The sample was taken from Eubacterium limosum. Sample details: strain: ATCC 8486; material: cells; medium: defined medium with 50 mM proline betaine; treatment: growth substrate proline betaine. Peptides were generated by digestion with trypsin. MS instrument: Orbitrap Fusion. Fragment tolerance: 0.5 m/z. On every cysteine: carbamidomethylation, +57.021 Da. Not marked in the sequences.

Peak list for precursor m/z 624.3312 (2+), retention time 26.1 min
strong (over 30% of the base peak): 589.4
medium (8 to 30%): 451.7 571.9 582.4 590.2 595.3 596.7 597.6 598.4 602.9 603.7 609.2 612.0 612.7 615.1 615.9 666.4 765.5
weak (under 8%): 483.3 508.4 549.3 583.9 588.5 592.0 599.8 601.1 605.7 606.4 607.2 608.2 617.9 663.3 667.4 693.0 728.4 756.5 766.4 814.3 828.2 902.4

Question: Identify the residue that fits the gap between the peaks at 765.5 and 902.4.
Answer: Delta = 136.9; match: histidine (H) (residue mass 137.1).

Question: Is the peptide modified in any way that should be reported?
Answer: No reportable modification.

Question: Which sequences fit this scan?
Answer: MTIHVASLYGR
Reliability: secure

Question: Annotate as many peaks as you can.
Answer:
m/z 451.7: y8(2+)
m/z 483.3: b4
m/z 582.4: b5
m/z 595.3: y5
m/z 666.4: y6
m/z 667.4: y6 isotope
m/z 765.5: y7
m/z 766.4: y7 isotope
m/z 902.4: y8

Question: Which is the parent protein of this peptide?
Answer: Imidazoleglycerol-phosphate dehydratase (hisB, A0ABT5USD6), residues 147 to 157.

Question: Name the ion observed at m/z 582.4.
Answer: The m/z 582.4 peak is b5, meaning the first 5 residues (MTIHV), charge 1+.